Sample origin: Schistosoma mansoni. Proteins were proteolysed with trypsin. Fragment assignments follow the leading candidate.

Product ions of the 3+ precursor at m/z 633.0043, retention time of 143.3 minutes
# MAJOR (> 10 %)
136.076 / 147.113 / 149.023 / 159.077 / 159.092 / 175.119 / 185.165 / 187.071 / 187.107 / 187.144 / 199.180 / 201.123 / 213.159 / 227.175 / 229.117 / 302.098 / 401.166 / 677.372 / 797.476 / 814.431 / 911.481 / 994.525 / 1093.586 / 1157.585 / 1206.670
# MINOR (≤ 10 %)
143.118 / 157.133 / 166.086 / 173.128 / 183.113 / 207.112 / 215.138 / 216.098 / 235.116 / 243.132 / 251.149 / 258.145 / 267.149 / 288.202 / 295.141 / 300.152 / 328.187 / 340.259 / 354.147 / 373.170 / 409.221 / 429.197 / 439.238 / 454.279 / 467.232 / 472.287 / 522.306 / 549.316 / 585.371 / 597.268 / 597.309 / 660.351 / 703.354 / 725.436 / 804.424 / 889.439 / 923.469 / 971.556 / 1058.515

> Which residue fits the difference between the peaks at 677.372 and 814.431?
The interval measures 137.059 and matches histidine (H), residue mass 137.059.

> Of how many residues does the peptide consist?
It contains 16 residues.

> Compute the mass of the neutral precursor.
The calculation (m/z − 1.00728) × 3 returns 1895.991 Da.

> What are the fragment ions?
175.12 is y1 +R; 549.32 is y4 +FLN; 677.37 is y5 +Q; 814.43 is y6 +H; 911.48 is y7 +P; 1058.52 is y8 +M[+15.9949]; 1157.59 is y9 +V; 187.07 is b2 +DA; 302.10 is b3 +D; 401.17 is b4 +V; 660.35 is y5-NH3; 994.53 is y8-CH4SO; 1093.59 is y9-CH4SO; 1206.67 is y10-CH4SO; 159.08 is a2; 373.17 is a4; 328.19 is internal-DVL; 340.26 is internal-LII

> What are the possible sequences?
DADVLIIVM[+15.9949]PHQFLNR (prob. 99%)

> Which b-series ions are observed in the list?
b2, b3 and b4.

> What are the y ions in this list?
y1, y4, y5, y6, y7, y8 and y9.

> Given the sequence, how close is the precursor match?
m/z calculated: 633.0049. Resulting error: -0.9 ppm.